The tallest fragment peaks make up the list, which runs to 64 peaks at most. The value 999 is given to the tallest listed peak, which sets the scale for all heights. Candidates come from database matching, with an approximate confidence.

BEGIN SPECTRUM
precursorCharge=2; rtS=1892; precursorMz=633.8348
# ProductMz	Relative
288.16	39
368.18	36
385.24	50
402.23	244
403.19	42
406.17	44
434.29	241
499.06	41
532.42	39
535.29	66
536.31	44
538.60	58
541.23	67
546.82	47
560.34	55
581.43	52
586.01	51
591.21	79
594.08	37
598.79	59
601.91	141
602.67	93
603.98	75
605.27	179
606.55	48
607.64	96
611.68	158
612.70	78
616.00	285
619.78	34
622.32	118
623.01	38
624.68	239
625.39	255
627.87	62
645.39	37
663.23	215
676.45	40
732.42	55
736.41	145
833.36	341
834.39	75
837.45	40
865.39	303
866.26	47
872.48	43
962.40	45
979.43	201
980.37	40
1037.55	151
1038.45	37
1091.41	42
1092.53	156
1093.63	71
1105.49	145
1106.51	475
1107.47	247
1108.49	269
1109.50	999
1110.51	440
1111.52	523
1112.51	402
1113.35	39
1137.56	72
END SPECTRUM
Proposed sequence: [TMTpro]-ETSNENLR (prob. 0.99)
Modifications: a TMTpro tag on the N-terminus
Molecular formula: C45[13C]7H88N14[15N]2O20
Bonds covered: 7 of 7
Precursor neutral mass: 1265.655 Da
Fragment matches: {"y2 +LR": 288.16, "y3 +N": 402.23, "y5 +NE": 645.39, "y6 +S": 732.42, "y7 +T": 833.36, "b1 +[TMTpro]-E": 434.29, "b2 +T": 535.29, "b3 +S": 622.32, "b4 +N": 736.41, "b5 +E": 865.39, "b6 +N": 979.43, "b7 +L": 1092.53, "y3-NH3": 385.24, "b3-NH3": 605.27, "b6-NH3": 962.40, "a1": 406.17, "a5": 837.45, "precursor-H2O 2+": 624.68, "y3 isotope": 403.19, "y7 isotope": 834.39, "b5 isotope": 866.26, "b6 isotope": 980.37, "b7 isotope": 1093.63}

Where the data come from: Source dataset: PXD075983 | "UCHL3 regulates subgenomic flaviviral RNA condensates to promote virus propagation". Species sampled: Homo sapiens. Recorded for this sample: strain: HEK293; material: streptavidin pulldown of cell lysate; extract: biotinylated proteins (BASU proximity labelling, streptavidin enrichment); mixed conditions: ZIKV sfRNA-BoxB or control RNA motif, Zika virus or mock infection. Peptides were produced with trypsin as the protease. Spectra from Q Exactive HF, fragmentation method CID. Expect fragment mass errors of up to 0.5 m/z.